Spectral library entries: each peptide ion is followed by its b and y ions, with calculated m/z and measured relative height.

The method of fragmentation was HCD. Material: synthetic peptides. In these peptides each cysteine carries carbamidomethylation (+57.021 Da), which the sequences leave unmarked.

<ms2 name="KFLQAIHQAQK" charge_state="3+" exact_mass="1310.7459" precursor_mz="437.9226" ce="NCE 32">
<mz>147.113 275.171 276.171 306.167 346.208 362.709 389.255 398.227 419.750 462.257 474.267 483.780 517.313 518.799 519.298 583.327 588.350 592.333 611.326 701.434 724.410 795.447 838.493 923.506</mz>
<intensity>0.590 0.128 0.103 0.410 0.333 0.051 0.051 0.077 0.180 0.180 0.513 0.359 0.051 0.359 0.436 0.051 0.205 0.308 1.000 0.205 0.333 0.770 0.205 0.333</intensity>
<label>"y_1" "y_2" "b_2" "y_5++" "y_3" "y_6++" "b_3" "y_7++" "b_7++" "y_8++" "y_4" "b_8++" "b_4" "y_9++" "b_9++" "b_10++" "b_5" "y_10++" "y_5" "b_6" "y_6" "y_7" "b_7" "y_8"</label>
</ms2>

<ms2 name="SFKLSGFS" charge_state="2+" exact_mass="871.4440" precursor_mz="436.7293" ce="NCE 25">
<mz>106.050 235.108 253.118 363.203 476.287 510.256 563.319 620.340 638.351 767.409 785.419</mz>
<intensity>0.960 0.210 0.240 0.090 0.110 0.080 0.130 0.680 1.000 0.620 0.130</intensity>
<label>"y_1" "b_2" "y_2" "b_3" "b_4" "y_5" "b_5" "b_6" "y_6" "b_7" "y_7"</label>
</ms2>

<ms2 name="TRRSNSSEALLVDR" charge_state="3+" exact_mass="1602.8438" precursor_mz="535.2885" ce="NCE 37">
<mz>175.119 207.632 251.148 251.653 258.156 290.146 308.170 351.686 389.214 395.202 414.257 459.723 495.242 501.289 502.298 551.784 552.288 608.326 615.382 657.860 673.855 686.420 702.364 715.373 815.462 902.494 989.526 1102.560 1103.569 1190.601</mz>
<intensity>1.000 0.060 0.040 0.020 0.020 0.110 0.050 0.040 0.360 0.050 0.010 0.390 0.390 0.010 0.670 0.670 0.330 0.490 0.420 0.130 0.060 0.420 0.020 0.490 0.140 0.090 0.050 0.020 0.030 0.020</intensity>
<label>"y_1" "b_3++" "b_4++" "y_4++" "b_2" "y_2" "b_5++" "b_6++" "y_3" "b_7++" "b_3" "b_8++" "b_9++" "b_4" "y_4" "b_10++" "y_10++" "b_11++" "y_5" "b_12++" "y_12++" "y_6" "b_6" "b_13++" "y_7" "y_8" "y_9" "b_10" "y_10" "y_11"</label>
</ms2>

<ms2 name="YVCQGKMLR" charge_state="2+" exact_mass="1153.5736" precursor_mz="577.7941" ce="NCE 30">
<mz>175.119 263.139 288.203 419.243 423.170 446.728 496.262 547.338 604.360 732.419 892.449 991.518</mz>
<intensity>0.120 0.160 0.030 0.090 0.080 0.780 0.270 0.030 0.330 0.270 1.000 0.070</intensity>
<label>"y_1" "b_2" "y_2" "y_3" "b_3" "y_7++" "y_8++" "y_4" "y_5" "y_6" "y_7" "y_8"</label>
</ms2>

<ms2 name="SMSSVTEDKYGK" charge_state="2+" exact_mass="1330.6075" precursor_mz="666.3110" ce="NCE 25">
<mz>147.113 204.134 219.080 306.112 367.198 393.144 470.243 492.212 495.293 513.759 557.275 593.260 610.320 622.795 739.362 837.329 840.410 939.478 965.424 1026.510 1113.542 1128.488 1185.509</mz>
<intensity>0.040 0.150 0.310 0.160 0.120 0.060 0.030 0.090 0.140 0.180 1.000 0.040 0.110 0.110 0.170 0.060 0.870 0.230 0.040 0.230 0.660 0.110 0.060</intensity>
<label>"y_1" "y_2" "b_2" "b_3" "y_3" "b_4" "y_8++" "b_5" "y_4" "y_9++" "y_10++" "b_6" "y_5" "y_11++" "y_6" "b_8" "y_7" "y_8" "b_9" "y_9" "y_10" "b_10" "b_11"</label>
</ms2>

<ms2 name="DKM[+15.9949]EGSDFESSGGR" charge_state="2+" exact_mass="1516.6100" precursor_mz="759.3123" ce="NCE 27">
<mz>175.119 232.140 244.129 289.162 376.194 391.165 463.226 499.712 520.207 577.229 592.269 637.751 664.261 701.799 739.337 779.288 854.364 926.356 941.396 998.417 1055.399 1127.460 1142.431 1229.463 1274.495 1343.506</mz>
<intensity>0.060 0.050 0.770 0.090 0.140 0.250 0.410 0.010 0.320 0.090 0.210 0.350 0.080 0.920 0.660 0.280 0.330 0.050 0.290 1.000 0.120 0.900 0.030 0.030 0.670 0.020</intensity>
<label>"y_1" "y_2" "b_2" "y_3" "y_4" "b_3" "y_5" "y_10++" "b_4" "b_5" "y_6" "y_12++" "b_6" "y_13++" "y_7" "b_7" "y_8" "b_8" "y_9" "y_10" "b_9" "y_11" "b_10" "b_11" "y_12" "b_13"</label>
</ms2>

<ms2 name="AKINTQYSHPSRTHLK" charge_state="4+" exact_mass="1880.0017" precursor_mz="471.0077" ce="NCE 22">
<mz>147.113 200.139 264.661 313.223 328.690 354.865 409.219 419.748 427.266 485.588 488.278 522.267 523.602 528.314 531.794 541.278 561.297 570.793 578.973 603.995 613.325 656.373 677.355 727.879 784.900 838.489</mz>
<intensity>0.050 0.275 0.050 0.075 0.100 0.050 0.075 0.275 0.025 0.100 0.200 0.075 0.175 0.050 0.450 0.075 0.850 0.125 0.150 0.075 1.000 0.075 0.125 0.200 0.125 0.050</intensity>
<label>"y_1" "b_2" "b_5++" "b_3" "b_6++" "y_9+++" "y_10+++" "y_7++" "b_4" "y_12+++" "y_8++" "b_9++" "y_13+++" "b_5" "y_9++" "b_14+++" "y_14+++" "b_10++" "b_15+++" "y_15+++" "y_10++" "b_6" "y_11++" "y_12++" "y_13++" "y_7"</label>
</ms2>

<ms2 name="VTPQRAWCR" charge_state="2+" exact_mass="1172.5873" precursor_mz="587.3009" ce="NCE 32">
<mz>175.119 201.123 335.150 374.687 487.243 521.229 537.767 582.336 592.266 653.373 839.452 973.478 999.483</mz>
<intensity>0.562 0.417 0.083 0.042 1.000 0.125 0.229 0.104 0.354 0.042 0.062 0.146 0.125</intensity>
<label>"y_1" "b_2" "y_2" "y_5++" "y_7++" "y_3" "y_8++" "b_5" "y_4" "b_6" "b_7" "y_7" "b_8"</label>
</ms2>

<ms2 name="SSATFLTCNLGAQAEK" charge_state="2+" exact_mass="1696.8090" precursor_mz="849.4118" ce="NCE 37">
<mz>147.113 175.071 246.108 276.155 347.156 347.193 475.251 494.225 546.288 603.310 607.309 716.394 830.437 990.467 1091.515 1204.599 1351.667</mz>
<intensity>0.220 0.380 0.200 0.220 0.290 0.350 0.440 0.090 0.350 1.000 0.030 0.360 0.350 0.410 0.760 0.370 0.120</intensity>
<label>"y_1" "b_2" "b_3" "y_2" "b_4" "y_3" "y_4" "b_5" "y_5" "y_6" "b_6" "y_7" "y_8" "y_9" "y_10" "y_11" "y_12"</label>
</ms2>

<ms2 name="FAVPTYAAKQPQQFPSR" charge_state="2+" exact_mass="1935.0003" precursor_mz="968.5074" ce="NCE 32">
<mz>175.119 219.113 318.181 359.204 506.272 558.301 634.331 710.870 761.394 809.920 859.442 987.501 1115.596 1186.633 1257.670 1420.733 1618.834</mz>
<intensity>0.068 0.507 0.068 0.151 0.082 0.027 0.027 0.082 0.082 1.000 0.849 0.301 0.233 0.205 0.192 0.027 0.123</intensity>
<label>"y_1" "b_2" "b_3" "y_3" "y_4" "y_9++" "y_5" "y_12++" "y_13++" "y_14++" "y_7" "y_8" "y_9" "y_10" "y_11" "y_12" "y_14"</label>
</ms2>

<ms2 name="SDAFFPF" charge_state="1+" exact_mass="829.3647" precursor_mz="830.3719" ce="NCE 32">
<mz>166.086 203.066 263.139 274.103 410.207 421.172 568.240</mz>
<intensity>0.110 0.090 1.000 0.740 0.160 0.300 0.060</intensity>
<label>"y_1" "b_2" "y_2" "b_3" "y_3" "b_4" "b_5"</label>
</ms2>

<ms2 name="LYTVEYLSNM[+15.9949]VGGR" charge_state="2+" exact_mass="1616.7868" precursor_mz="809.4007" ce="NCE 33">
<mz>175.119 232.140 277.155 289.162 378.202 388.230 477.271 506.748 535.266 571.269 606.313 649.309 736.341 769.377 849.425 1012.488 1141.531 1240.599 1341.647 1504.710</mz>
<intensity>0.110 0.140 0.940 0.510 0.660 0.240 0.060 0.020 0.110 0.010 0.100 0.250 1.000 0.040 0.620 0.660 0.670 0.200 0.230 0.010</intensity>
<label>"y_1" "y_2" "b_2" "y_3" "b_3" "y_4" "b_4" "y_9++" "y_5" "y_10++" "b_5" "y_6" "y_7" "b_6" "y_8" "y_9" "y_10" "y_11" "y_12" "y_13"</label>
</ms2>

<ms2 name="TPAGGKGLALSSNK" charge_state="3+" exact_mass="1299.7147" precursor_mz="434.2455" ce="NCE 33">
<mz>147.113 199.108 261.156 270.145 274.656 285.156 327.166 348.188 377.216 384.188 395.227 435.220 459.274 487.785 512.283 516.296 548.304 551.814 569.304 600.341 619.341 732.425 753.425 789.446 917.541 974.563 1031.584 1102.621</mz>
<intensity>0.230 0.280 0.230 0.080 0.030 0.010 0.020 0.250 0.020 0.020 0.030 0.810 0.090 0.090 0.050 0.500 0.480 1.000 0.030 0.210 0.540 0.080 0.060 0.420 0.020 0.030 0.040 0.020</intensity>
<label>"y_1" "b_2" "y_2" "b_3" "y_5++" "b_7++" "b_4" "y_3" "b_9++" "b_5" "y_8++" "y_4" "y_9++" "y_10++" "b_6" "y_11++" "y_5" "y_12++" "b_7" "y_13++" "y_6" "y_7" "b_9" "y_8" "y_9" "y_10" "y_11" "y_12"</label>
</ms2>

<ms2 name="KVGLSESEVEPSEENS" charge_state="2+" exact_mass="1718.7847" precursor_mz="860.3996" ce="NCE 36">
<mz>106.050 220.093 228.171 285.192 349.135 398.276 465.251 478.178 485.308 529.772 565.210 578.298 614.351 621.814 662.263 701.383 791.305 830.425 929.494 1058.536 1155.589 1242.621 1371.664</mz>
<intensity>0.080 0.380 0.030 0.030 0.090 0.130 0.020 0.040 0.070 0.020 0.020 0.040 0.180 0.020 0.690 0.080 0.060 0.340 0.460 1.000 0.030 0.040 0.040</intensity>
<label>"y_1" "y_2" "b_2" "b_3" "y_3" "b_4" "b_9++" "y_4" "b_5" "b_10++" "y_5" "b_11++" "b_6" "b_12++" "y_6" "b_7" "y_7" "b_8" "b_9" "b_10" "b_11" "b_12" "b_13"</label>
</ms2>